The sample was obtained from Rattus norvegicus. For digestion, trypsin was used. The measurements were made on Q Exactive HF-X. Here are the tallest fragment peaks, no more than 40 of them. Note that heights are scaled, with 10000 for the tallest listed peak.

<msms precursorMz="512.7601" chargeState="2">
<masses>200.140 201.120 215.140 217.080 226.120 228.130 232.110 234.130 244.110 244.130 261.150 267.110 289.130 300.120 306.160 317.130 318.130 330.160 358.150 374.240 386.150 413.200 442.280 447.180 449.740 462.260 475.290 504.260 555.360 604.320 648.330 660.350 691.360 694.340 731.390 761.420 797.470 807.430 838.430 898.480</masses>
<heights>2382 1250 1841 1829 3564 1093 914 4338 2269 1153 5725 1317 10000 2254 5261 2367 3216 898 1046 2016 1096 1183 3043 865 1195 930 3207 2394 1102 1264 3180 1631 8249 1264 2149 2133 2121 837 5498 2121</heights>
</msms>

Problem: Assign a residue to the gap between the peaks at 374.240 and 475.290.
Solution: The match is threonine (T): gap 101.050, residue mass 101.048.

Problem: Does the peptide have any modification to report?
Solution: No, there is none to report.

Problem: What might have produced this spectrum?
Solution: WFSETLNK (99%)

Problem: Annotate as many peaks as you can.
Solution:
244.130 → y(2)-17
300.120 → int(SET-18)
306.160 → a(2)
318.130 → int(SET)
374.240 → y(3)
475.290 → y(4)
604.320 → y(5)
691.360 → y(6)
838.430 → y(7)

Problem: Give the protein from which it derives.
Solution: Apolipoprotein C-I (Apoc1, P19939), residues 71 to 78.

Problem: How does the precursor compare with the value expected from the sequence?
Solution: Error +3.0 ppm vs. calculated m/z 512.7585.

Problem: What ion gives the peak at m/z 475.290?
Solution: m/z 475.290: y(4), the last 4 residues (TLNK), charge 1+.

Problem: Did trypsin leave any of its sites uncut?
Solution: No, none.